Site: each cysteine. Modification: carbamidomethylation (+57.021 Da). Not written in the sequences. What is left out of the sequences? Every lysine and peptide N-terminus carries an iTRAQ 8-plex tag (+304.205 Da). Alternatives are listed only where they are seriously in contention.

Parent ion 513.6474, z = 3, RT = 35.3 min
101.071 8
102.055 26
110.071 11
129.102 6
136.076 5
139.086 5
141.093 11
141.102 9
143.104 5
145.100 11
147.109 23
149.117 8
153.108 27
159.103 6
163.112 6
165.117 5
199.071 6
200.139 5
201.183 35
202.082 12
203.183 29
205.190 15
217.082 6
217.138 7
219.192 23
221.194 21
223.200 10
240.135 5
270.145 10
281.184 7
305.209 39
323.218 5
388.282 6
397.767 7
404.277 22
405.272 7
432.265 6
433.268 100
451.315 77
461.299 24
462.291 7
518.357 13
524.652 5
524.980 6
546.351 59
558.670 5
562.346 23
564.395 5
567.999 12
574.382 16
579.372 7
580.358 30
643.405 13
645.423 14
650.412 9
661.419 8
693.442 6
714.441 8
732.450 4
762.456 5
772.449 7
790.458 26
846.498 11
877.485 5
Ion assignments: 451.315 -> y_1 +K, 580.358 -> y_2 +E, 693.442 -> y_3 +L, 433.268 -> b_1 +Q, 546.351 -> b_2 +I, 645.423 -> b_3 +V, 732.450 -> b_4 +S, 846.498 -> b_5 +N, 562.346 -> y_2-H2O, 790.458 -> y_4-NH3, 877.485 -> y_5-NH3, 714.441 -> b_4-H2O, 405.272 -> a_1, 518.357 -> a_2, 202.082 -> int SN, 101.071 -> immonium Q, 102.055 -> immonium E, 305.209 -> intact tag
Candidates, best first:
* QIVSNLEK: 50%
* QLVSNLEK: 50%
I/L variants: identical fragment masses.

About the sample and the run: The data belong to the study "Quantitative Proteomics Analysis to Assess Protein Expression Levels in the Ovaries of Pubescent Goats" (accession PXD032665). Sample: Capra hircus. Recorded for this sample: strain: Anhui white goat; material: ovary; itraq mix: prepubertal and pubertal ovaries. Protease used: trypsin. Tandem mass spectra were obtained on Q Exactive HF.